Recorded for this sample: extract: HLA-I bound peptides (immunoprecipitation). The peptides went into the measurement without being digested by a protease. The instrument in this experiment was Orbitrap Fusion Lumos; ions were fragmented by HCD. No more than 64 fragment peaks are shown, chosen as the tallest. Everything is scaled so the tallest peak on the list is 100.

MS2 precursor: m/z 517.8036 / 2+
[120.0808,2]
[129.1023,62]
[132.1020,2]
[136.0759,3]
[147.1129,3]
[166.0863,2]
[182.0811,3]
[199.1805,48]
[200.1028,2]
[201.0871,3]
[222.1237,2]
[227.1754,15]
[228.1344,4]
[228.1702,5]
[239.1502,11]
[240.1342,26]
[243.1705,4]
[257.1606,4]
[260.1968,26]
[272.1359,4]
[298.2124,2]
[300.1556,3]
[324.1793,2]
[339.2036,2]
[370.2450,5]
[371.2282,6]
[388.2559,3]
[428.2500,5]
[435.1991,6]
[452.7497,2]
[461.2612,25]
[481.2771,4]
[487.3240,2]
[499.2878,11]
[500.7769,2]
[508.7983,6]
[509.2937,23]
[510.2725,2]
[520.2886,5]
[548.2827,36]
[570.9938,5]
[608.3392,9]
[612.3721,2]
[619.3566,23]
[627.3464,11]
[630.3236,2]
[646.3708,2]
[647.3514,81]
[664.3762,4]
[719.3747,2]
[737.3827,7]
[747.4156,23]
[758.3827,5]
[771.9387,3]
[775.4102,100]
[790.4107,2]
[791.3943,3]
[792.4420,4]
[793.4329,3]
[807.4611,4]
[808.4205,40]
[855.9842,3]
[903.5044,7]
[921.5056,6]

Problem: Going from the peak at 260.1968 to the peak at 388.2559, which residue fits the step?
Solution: The spacing of 128.0591 matches glutamine (Q), whose residue mass is 128.0586.

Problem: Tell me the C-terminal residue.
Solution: It is leucine or isoleucine (L/I).

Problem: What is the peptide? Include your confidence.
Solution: RDYLVQKL (very strong, 99%)

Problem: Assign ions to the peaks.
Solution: y_1+ 132.1020 | y_2+ 260.1968 | y_3+ 388.2559 | y_4+ 487.3240 | b_2+ 272.1359 | b_3+ 435.1991 | b_4+ 548.2827 | b_5+ 647.3514 | b_5++ 324.1793 | b_6+ 775.4102 | b_7+ 903.5044 | y_2-NH3+ 243.1705 | y_3-H2O+ 370.2450 | y_3-NH3+ 371.2282 | b_5-NH3+ 630.3236 | b_6-NH3+ 758.3827 | a_4+ 520.2886 | a_5+ 619.3566 | a_6+ 747.4156 | precursor-H2O++ 508.7983 | precursor-NH3++ 509.2937 | internal VQ 228.1344 | internal QK 257.1606 | Y immonium 136.0759
Probably mixed in: IIAEVKAQY [z=2] - y_1+ 182.0811 | b_2+ 227.1754 | b_3+ 298.2124 | y_5+ 608.3392 | y_6+ 737.3827 | y_7+ 808.4205 | y_8+ 921.5056